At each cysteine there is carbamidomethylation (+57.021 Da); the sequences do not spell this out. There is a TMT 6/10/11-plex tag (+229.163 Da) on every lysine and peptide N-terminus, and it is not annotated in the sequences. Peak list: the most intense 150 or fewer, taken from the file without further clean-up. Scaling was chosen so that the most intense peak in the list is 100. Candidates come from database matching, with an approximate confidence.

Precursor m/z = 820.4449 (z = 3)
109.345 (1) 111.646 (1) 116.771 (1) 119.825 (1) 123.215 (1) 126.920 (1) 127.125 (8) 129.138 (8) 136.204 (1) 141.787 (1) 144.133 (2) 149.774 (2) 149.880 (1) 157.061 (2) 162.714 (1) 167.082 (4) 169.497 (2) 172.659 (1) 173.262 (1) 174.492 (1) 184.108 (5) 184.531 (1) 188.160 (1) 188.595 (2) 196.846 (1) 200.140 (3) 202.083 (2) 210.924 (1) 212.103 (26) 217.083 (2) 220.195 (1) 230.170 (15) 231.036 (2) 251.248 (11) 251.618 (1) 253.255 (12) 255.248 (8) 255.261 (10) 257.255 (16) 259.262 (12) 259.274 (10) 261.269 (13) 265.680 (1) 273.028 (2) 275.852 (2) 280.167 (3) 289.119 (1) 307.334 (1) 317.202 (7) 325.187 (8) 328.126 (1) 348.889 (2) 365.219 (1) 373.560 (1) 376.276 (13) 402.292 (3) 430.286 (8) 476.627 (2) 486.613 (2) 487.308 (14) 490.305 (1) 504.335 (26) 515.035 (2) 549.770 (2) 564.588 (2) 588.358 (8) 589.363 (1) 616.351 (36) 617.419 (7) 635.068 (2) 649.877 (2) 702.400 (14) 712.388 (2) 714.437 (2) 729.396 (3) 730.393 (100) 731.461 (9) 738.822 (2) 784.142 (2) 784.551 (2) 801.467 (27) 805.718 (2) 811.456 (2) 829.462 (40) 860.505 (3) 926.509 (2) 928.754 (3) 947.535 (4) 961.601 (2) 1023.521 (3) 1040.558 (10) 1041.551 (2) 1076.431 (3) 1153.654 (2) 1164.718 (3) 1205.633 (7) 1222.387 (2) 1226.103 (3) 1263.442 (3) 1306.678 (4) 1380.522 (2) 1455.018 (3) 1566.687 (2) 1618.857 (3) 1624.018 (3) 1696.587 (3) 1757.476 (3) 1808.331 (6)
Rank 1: SLGENVPNLTGSNSENIQK, 99%
Modifications: only the fixed ones
Calculated monoisotopic mass: 2458.3069 Da
Error: +2.4 ppm
Intensity explained: 65%
Backbone bonds with an ion: 16 of 18
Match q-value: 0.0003
From protein: Filamin (MGAL_10B000650, A0A8B6DL76)
Location: 278-296
Protein's organism: Mytilus galloprovincialis
Precursor neutral mass: 2458.313 Da
Residues the ladder does not order: G11-N13
Matched peaks: b5 730.393, b6 829.462, b4 616.351, a6 801.467, internal PN 212.103, y2 504.335, intact tag 230.170, b3 487.308, a5 702.400, y1 376.276, b8 1040.558, y4 731.461, internal PNL 325.187, a4 588.358, tag reporter 129.138, b2 430.286, tag reporter 127.125, y9 1205.633, b1 317.202, y3 617.419, internal PN-CO 184.108, y10 1306.678, y6 947.535, a2 402.292, y5 860.505, internal SN 202.083, y4-NH3 714.437, b5-H2O 712.388, b6-H2O 811.456, b7 926.509, internal SE 217.083, a4 isotope 589.363

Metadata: The material is from Mytilus galloprovincialis. The protein sample was treated with trypsin for digestion. Spectra from LTQ Orbitrap Elite.